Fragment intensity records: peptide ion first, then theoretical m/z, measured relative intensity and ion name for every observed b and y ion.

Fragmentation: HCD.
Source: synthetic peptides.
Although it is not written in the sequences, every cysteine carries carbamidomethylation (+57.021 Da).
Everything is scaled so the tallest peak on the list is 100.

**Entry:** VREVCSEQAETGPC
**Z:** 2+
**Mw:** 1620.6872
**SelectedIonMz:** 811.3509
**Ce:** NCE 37
质荷比 | 相对强度 | 归属
179.048 | 26.00 | y1+
256.177 | 2.00 | b2+
276.101 | 100.00 | y2+
333.123 | 30.00 | y3+
385.219 | 3.00 | b3+
434.170 | 5.00 | y4+
484.288 | 3.00 | b4+
644.318 | 3.00 | b5+
731.350 | 2.00 | b6+
860.393 | 7.00 | b7+
988.452 | 5.00 | b8+
1059.489 | 3.00 | b9+
1188.531 | 9.00 | b10+
1289.579 | 2.00 | b11+
1346.600 | 5.00 | b12+
//

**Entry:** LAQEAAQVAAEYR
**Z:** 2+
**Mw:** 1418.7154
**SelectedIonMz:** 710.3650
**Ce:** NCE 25
质荷比 | 相对强度 | 归属
175.119 | 5.00 | y1+
185.128 | 10.00 | b2+
313.187 | 20.00 | b3+
338.182 | 16.00 | y2+
442.230 | 15.00 | b4+
467.225 | 14.00 | y3+
513.267 | 17.00 | b5+
538.262 | 25.00 | y4+
584.304 | 13.00 | b6+
609.299 | 100.00 | y5+
618.304 | 32.01 | y11++
653.823 | 8.00 | y12++
708.367 | 37.99 | y6+
712.362 | 10.00 | b7+
811.431 | 14.00 | b8+
836.426 | 48.00 | y7+
882.468 | 8.00 | b9+
907.463 | 71.00 | y8+
953.505 | 3.00 | b10+
978.500 | 54.00 | y9+
1082.548 | 3.00 | b11+
1107.543 | 47.00 | y10+
1235.601 | 8.00 | y11+
1245.611 | 2.00 | b12+
1306.639 | 3.00 | y12+
//

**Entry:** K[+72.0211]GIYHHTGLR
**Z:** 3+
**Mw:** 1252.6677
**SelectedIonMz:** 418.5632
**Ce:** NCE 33
质荷比 | 相对强度 | 归属
175.119 | 47.61 | y1+
258.145 | 19.12 | b2+
292.169 | 12.37 | y5++
345.224 | 18.02 | y3+
360.699 | 46.88 | y6++
371.229 | 32.64 | b3+
442.230 | 25.44 | y7++
446.272 | 65.04 | y4+
527.283 | 36.62 | y9++
583.331 | 100.00 | y5+
720.390 | 36.45 | y6+
883.453 | 21.83 | y7+
//

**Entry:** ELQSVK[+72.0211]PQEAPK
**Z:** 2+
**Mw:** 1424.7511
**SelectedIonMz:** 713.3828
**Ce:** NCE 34
质荷比 | 相对强度 | 归属
147.113 | 10.21 | y1+
243.134 | 6.64 | b2+
244.166 | 22.19 | y2+
315.203 | 10.70 | y3+
371.193 | 7.82 | b3+
435.240 | 3.98 | y7++
444.245 | 8.07 | y4+
458.225 | 2.91 | b4+
572.304 | 3.92 | y5+
669.357 | 100.00 | y6+
869.473 | 48.07 | y7+
968.541 | 11.89 | y8+
1055.573 | 37.30 | y9+
1183.632 | 7.97 | y10+
//

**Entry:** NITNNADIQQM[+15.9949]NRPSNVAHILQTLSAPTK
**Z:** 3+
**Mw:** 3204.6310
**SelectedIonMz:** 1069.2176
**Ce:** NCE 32
质荷比 | 相对强度 | 归属
147.113 | 28.00 | y1+
228.134 | 75.98 | b2+
248.160 | 12.00 | y2+
329.182 | 24.00 | b3+
345.213 | 100.00 | y3+
416.250 | 32.01 | y4+
503.282 | 24.00 | y5+
604.854 | 24.00 | y11++
616.366 | 12.00 | y6+
628.305 | 16.00 | b6+
640.372 | 12.00 | y12++
717.414 | 20.00 | y7+
743.332 | 12.00 | b7+
845.473 | 12.00 | y8+
856.416 | 12.00 | b8+
958.557 | 48.00 | y9+
974.042 | 16.00 | y18++
1068.006 | 20.00 | b19++
1071.641 | 28.00 | y10+
1111.589 | 20.00 | y20++
1175.618 | 39.99 | y21++
1181.090 | 8.00 | b21++
1208.700 | 24.00 | y11+
1232.161 | 36.01 | y22++
1279.737 | 8.00 | y12+
1289.674 | 32.01 | y23++
1325.193 | 28.00 | y24++
1382.214 | 16.00 | y25++
1431.220 | 12.00 | b26++
1439.235 | 16.00 | y26++
1489.759 | 56.01 | y27++
//

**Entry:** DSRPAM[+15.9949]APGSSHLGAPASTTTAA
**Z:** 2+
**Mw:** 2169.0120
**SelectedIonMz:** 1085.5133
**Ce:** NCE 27
质荷比 | 相对强度 | 归属
359.167 | 17.40 | b3+
527.257 | 4.35 | b5+
551.267 | 4.35 | y6+
605.767 | 4.35 | b12++
662.309 | 4.35 | b13++
674.293 | 8.70 | b6+
690.820 | 10.14 | b14++
719.357 | 100.00 | y8+
726.338 | 42.04 | b15++
745.330 | 18.84 | b7+
774.865 | 7.24 | b16++
790.394 | 10.14 | y9+
810.383 | 36.23 | b17++
847.416 | 14.49 | y10+
853.899 | 21.74 | b18++
904.423 | 17.40 | b19++
954.947 | 27.54 | b20++
960.500 | 10.14 | y11+
984.484 | 2.90 | y21++
986.436 | 4.35 | b10+
1005.471 | 37.67 | b21++
1028.000 | 56.54 | y22++
1040.990 | 62.30 | b22++
1073.468 | 7.24 | b11+
1097.559 | 7.24 | y12+
1184.591 | 2.90 | y13+
1210.527 | 13.05 | b12+
1323.611 | 18.84 | b13+
1380.632 | 4.35 | b14+
1425.697 | 2.90 | y16+
1451.670 | 30.44 | b15+
//

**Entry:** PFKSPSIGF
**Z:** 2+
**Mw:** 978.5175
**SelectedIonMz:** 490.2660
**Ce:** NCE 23
质荷比 | 相对强度 | 归属
166.086 | 46.00 | y1+
223.108 | 89.01 | y2+
245.128 | 38.99 | b2+
322.674 | 4.00 | b6++
336.192 | 12.00 | y3+
373.223 | 14.00 | b3+
379.216 | 70.02 | b7++
407.727 | 35.01 | b8++
423.224 | 3.00 | y4+
460.255 | 12.00 | b4+
520.277 | 17.00 | y5+
557.308 | 2.00 | b5+
607.309 | 18.01 | y6+
644.340 | 24.00 | b6+
735.404 | 100.00 | y7+
757.424 | 71.00 | b7+
814.446 | 27.00 | b8+
882.472 | 81.98 | y8+
//

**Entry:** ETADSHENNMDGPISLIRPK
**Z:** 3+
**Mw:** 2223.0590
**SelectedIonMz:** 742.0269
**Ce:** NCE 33
质荷比 | 相对强度 | 归属
147.113 | 5.75 | y1+
231.098 | 5.00 | b2+
244.166 | 13.06 | y2+
357.237 | 3.74 | y6++
400.267 | 9.10 | y3+
462.305 | 11.26 | y8++
490.816 | 11.58 | y9++
513.351 | 27.39 | y4+
626.435 | 23.91 | y5+
641.253 | 2.39 | b6+
713.467 | 100.00 | y6+
770.295 | 2.54 | b7+
826.551 | 24.26 | y7+
860.944 | 4.94 | y15++
884.338 | 3.41 | b8+
904.460 | 3.70 | y16++
923.604 | 22.33 | y8+
980.625 | 31.52 | y9+
997.492 | 6.70 | y18++
998.381 | 12.13 | b9+
1095.652 | 23.52 | y10+
1129.422 | 3.50 | b10+
1244.448 | 7.51 | b11+
1301.470 | 17.65 | b12+
//